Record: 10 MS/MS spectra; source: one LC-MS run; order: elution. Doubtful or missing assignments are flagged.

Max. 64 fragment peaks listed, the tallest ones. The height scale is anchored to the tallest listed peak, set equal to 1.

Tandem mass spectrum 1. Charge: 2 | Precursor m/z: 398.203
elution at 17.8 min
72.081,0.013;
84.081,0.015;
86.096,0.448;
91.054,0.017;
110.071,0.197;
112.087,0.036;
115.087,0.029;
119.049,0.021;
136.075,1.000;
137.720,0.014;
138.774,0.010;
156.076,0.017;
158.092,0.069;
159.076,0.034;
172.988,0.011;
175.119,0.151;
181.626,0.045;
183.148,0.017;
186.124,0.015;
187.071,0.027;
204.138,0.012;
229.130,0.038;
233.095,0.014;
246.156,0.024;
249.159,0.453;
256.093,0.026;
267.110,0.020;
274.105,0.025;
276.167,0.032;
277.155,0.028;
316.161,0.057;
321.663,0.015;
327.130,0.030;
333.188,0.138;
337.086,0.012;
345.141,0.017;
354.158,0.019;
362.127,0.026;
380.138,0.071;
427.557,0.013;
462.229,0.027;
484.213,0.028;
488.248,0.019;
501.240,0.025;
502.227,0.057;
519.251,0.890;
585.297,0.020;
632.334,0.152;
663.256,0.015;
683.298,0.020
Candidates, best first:
1. YIGESAR: strong, 95%
Modifications: none
Explained intensity: 83%
Cleavages seen: 6 of 6
Annotated peaks:
175.12  y1 +R
246.16  y2 +A
333.19  y3 +S
462.23  y4 +E
519.25  y5 +G
632.33  y6 +I
277.16  b2 +YI
158.09  y1-NH3
229.13  y2-NH3
501.24  y5-H2O
502.23  y5-NH3
316.16  b3-H2O
249.16  a2
159.08  internal SA
187.07  internal GE
256.09  internal GES-H2O
274.11  internal GES
345.14  internal GESA
86.10  L/I immonium
112.09  R-NH3 immonium
136.08  Y immonium

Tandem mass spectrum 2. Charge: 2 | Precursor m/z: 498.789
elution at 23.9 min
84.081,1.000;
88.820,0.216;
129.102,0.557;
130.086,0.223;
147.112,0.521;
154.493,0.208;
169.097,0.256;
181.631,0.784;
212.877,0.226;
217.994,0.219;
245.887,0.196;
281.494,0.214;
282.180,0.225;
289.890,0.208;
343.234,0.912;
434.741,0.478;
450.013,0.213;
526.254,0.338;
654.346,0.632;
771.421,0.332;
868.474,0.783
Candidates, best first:
1. KPAIEDPVK: strong, 85%
Modifications: none
Explained intensity: 68%
Cleavages seen: 4 of 8
Annotated peaks:
147.11  y1 +K
343.23  y3 +PV
771.42  y7
868.47  y8 +P
434.74  y8 2+
654.35  b6
129.10  y1-H2O
130.09  y1-NH3
169.10  internal PA
282.18  internal PAI
84.08  K-NH3 immonium

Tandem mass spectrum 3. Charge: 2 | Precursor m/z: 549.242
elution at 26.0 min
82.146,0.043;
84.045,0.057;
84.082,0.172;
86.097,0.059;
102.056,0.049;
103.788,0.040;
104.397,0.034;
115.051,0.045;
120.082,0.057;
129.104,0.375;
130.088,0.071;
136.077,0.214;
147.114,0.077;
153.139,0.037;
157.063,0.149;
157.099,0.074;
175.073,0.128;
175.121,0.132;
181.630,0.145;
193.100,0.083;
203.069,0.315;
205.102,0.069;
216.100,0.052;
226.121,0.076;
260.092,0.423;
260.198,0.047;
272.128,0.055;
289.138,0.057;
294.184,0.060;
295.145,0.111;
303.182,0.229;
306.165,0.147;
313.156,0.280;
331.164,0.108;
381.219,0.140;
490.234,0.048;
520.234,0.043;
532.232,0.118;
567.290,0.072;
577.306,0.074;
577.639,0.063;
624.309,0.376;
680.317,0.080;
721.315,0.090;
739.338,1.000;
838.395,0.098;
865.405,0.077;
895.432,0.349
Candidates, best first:
1. SDGVDGGESFK: strong, 95%
Modifications: none
Explained intensity: 61%
Cleavages seen: 8 of 10
Annotated peaks:
147.11  y1 +K
294.18  y2 +F
381.22  y3 +S
567.29  y5 +GE
624.31  y6 +G
739.34  y7 +D
838.40  y8 +V
895.43  y9 +G
203.07  b2 +SD
260.09  b3 +G
129.10  y1-H2O
130.09  y1-NH3
721.32  y7-H2O
175.07  a2
115.05  internal GG
157.10  internal GV
272.13  internal DGV
84.05  E-H2O immonium
84.08  K-NH3 immonium
102.06  E immonium
120.08  F immonium

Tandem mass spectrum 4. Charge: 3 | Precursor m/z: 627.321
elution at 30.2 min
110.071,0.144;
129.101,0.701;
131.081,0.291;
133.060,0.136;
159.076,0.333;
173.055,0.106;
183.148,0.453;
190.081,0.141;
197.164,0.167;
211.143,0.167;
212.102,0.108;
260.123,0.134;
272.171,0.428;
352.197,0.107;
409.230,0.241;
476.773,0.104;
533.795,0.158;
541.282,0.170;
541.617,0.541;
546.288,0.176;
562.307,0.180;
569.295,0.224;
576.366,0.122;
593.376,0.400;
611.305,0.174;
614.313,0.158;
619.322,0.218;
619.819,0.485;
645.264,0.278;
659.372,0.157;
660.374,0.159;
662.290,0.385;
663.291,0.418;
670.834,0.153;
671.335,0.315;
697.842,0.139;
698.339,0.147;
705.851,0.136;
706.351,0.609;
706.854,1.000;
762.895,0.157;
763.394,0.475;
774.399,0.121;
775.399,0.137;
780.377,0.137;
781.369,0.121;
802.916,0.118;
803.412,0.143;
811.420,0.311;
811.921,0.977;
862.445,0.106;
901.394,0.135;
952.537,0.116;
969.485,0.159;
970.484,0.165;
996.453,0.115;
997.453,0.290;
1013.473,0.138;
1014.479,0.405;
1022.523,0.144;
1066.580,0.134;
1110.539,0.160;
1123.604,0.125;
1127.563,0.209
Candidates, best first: unassigned

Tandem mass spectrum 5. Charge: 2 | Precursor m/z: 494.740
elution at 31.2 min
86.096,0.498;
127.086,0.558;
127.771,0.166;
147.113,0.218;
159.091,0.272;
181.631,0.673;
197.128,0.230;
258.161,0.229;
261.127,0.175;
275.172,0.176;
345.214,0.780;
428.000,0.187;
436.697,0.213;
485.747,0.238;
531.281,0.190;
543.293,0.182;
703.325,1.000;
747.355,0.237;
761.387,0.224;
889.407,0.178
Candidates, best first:
1. VWGDADPTK: strong, 90%
Modifications: none
Explained intensity: 46%
Cleavages seen: 5 of 8
Annotated peaks:
147.11  y1 +K
345.21  y3 +PT
531.28  y5 +AD
703.33  y7 +GD
889.41  y8 +W
436.70  y8-NH3 2+
258.16  a2
159.09  W immonium

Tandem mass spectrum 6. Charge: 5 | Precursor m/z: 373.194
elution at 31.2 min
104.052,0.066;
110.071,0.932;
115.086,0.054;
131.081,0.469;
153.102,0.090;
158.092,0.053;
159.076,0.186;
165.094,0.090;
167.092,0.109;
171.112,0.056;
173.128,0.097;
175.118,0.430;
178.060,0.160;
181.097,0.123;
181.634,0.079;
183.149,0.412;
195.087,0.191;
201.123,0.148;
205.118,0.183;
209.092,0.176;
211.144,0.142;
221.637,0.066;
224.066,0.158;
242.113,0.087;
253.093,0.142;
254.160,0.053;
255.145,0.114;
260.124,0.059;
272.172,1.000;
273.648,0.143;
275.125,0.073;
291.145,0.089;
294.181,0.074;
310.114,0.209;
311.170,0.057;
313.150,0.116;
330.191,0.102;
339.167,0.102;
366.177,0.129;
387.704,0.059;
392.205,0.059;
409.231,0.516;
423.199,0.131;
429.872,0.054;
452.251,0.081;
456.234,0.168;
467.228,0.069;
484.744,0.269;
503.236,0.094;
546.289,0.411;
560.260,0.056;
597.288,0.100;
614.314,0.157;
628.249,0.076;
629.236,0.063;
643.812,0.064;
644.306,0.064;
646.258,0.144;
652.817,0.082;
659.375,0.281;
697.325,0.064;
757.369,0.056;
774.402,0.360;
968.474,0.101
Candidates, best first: no confident match

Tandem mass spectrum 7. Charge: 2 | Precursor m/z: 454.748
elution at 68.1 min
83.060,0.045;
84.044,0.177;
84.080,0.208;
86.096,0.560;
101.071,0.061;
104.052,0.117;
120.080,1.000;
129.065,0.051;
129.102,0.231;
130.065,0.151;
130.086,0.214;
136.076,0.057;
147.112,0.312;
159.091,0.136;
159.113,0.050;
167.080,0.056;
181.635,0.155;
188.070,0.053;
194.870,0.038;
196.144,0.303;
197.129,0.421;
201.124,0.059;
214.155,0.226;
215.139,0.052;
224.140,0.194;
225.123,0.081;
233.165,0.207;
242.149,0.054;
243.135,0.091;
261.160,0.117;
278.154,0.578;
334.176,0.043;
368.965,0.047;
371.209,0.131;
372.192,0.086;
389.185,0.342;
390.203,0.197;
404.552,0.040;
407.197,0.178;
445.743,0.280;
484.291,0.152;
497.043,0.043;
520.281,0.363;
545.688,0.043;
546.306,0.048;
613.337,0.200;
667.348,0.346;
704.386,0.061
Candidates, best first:
1. QLFLEMK: strong, 90%
Modifications: none
Explained intensity: 79%
Cleavages seen: 5 of 6
Annotated peaks:
147.11  y1 +K
278.15  y2 +M
407.20  y3 +E
520.28  y4 +L
667.35  y5 +F
334.18  y5 2+
242.15  b2 +QL
129.10  y1-H2O
130.09  y1-NH3
389.19  y3-H2O
224.14  b2-H2O
225.12  b2-NH3
371.21  b3-H2O
372.19  b3-NH3
484.29  b4-H2O
613.34  b5-H2O
101.07  a1
214.16  a2
445.74  parent-H2O 2+
215.14  internal LE-CO
233.17  internal LF-CO
243.14  internal LE
261.16  internal LF
390.20  internal FLE
84.04  E-H2O immonium
84.08  K-NH3 immonium
86.10  L/I immonium
104.05  M immonium
120.08  F immonium

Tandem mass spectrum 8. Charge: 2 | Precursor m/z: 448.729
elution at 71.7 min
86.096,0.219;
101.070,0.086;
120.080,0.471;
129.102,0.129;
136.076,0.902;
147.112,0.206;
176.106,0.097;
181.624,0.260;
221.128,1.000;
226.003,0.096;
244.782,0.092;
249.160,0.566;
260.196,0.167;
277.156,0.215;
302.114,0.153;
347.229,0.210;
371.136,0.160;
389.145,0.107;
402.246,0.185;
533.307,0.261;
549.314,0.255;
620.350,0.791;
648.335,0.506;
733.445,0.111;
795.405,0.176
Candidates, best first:
1. TFDWSLK: very strong, 98%
Modifications: none
Explained intensity: 51%
Cleavages seen: 6 of 6
Annotated peaks:
147.11  y1 +K
260.20  y2 +L
347.23  y3 +S
533.31  y4 +W
648.34  y5 +D
795.41  y6 +F
129.10  y1-H2O
221.13  a2
302.11  internal DW
371.14  internal DWS-H2O
389.15  internal DWS
86.10  L/I immonium
120.08  F immonium

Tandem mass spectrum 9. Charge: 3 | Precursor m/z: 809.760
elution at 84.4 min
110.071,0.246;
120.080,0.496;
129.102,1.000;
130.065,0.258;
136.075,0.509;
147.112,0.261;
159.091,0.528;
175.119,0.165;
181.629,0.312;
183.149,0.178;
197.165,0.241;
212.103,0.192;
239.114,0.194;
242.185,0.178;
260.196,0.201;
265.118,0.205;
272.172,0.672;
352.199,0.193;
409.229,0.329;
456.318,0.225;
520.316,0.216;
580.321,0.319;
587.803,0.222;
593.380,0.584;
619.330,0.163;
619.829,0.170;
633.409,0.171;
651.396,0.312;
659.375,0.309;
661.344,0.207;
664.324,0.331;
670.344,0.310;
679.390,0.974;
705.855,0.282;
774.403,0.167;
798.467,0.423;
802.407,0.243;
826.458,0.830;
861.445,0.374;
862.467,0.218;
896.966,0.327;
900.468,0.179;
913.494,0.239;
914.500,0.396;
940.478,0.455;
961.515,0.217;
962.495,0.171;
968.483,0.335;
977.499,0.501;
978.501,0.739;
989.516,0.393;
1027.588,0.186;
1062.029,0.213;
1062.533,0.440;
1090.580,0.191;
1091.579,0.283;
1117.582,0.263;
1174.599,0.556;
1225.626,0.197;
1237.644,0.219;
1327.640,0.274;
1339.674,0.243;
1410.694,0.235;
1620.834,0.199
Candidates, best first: unknown

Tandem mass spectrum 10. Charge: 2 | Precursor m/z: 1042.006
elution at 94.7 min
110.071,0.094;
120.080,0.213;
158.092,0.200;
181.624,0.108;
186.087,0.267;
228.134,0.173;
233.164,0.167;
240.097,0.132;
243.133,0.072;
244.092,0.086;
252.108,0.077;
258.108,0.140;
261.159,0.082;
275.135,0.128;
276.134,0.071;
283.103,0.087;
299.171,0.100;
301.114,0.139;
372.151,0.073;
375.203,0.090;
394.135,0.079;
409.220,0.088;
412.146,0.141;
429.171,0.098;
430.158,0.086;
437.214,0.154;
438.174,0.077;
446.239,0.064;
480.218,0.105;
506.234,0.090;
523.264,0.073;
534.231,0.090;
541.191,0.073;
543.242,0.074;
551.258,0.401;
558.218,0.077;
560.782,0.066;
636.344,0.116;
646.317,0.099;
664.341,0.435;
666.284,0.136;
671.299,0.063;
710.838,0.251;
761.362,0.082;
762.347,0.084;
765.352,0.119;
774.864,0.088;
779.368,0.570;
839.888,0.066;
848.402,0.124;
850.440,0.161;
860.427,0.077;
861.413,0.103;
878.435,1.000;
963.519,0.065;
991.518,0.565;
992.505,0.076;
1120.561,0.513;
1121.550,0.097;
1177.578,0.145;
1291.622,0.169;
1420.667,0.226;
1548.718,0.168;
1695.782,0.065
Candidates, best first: not identified

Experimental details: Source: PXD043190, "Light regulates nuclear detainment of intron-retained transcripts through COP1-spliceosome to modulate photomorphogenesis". The sample was obtained from Arabidopsis thaliana. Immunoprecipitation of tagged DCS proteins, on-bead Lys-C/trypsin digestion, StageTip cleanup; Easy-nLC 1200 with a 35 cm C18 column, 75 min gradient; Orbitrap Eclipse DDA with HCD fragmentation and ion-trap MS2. Sample conditions: genotype: DCS2 overexpression (YFP tag); treatment: immunoprecipitation bait DCS2 (YFP tag). Protein digestion was performed with trypsin. Spectra were acquired by HCD fragmentation.